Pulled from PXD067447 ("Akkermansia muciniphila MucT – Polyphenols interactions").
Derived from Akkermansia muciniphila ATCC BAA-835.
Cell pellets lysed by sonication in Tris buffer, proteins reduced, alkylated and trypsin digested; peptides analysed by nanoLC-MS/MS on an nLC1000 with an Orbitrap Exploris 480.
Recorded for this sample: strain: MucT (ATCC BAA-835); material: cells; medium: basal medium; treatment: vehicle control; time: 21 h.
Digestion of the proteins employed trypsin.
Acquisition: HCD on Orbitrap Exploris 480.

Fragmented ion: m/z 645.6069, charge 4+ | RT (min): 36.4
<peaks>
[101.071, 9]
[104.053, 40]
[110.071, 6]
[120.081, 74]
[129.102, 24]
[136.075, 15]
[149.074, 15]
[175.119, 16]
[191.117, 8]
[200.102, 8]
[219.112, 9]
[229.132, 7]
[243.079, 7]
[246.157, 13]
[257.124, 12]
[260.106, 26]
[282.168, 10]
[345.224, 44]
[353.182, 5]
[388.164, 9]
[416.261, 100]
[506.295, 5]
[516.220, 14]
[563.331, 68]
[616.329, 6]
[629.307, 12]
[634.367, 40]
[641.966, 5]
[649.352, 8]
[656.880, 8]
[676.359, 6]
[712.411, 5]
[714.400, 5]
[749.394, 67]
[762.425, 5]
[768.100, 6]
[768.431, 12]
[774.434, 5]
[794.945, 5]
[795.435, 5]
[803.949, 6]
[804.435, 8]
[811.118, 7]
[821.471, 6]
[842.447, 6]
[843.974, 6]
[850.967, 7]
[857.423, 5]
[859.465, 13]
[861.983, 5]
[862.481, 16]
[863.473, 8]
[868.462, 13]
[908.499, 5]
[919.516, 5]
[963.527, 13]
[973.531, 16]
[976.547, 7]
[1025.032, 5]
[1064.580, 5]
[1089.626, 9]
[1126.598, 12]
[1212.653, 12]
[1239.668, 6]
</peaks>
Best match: MQQQILDKNIKLYTIDAFAVAR [99%]
Error: +1.7 ppm
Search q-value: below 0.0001
Stretches of unproven order: M1-Q2, K8-I10
Peak labels: 101.071 (immonium Q), 104.053 (immonium M), 120.081 (immonium F), 136.075 (immonium Y), 175.119 (y1+), 191.117 (internal-AF-CO), 219.112 (internal-AF), 229.132 (y2-NH3+), 243.079 (b2-NH3+), 246.157 (y2+), 257.124 (internal-QQ), 260.106 (b2+), 282.168 (y5++), 345.224 (y3+), 388.164 (b3+), 416.261 (y4+), 506.295 (internal-KLYT), 516.220 (b4+), 563.331 (y5+), 629.307 (b5+), 634.367 (y6+), 649.352 (b16+++), 749.394 (y7+), 857.423 (b7+), 859.465 (b14++), 862.481 (y8+), 919.516 (y16++), 963.527 (y9+), 973.531 (b16++), 1126.598 (y10+), 1212.653 (b10+), 1239.668 (y11+)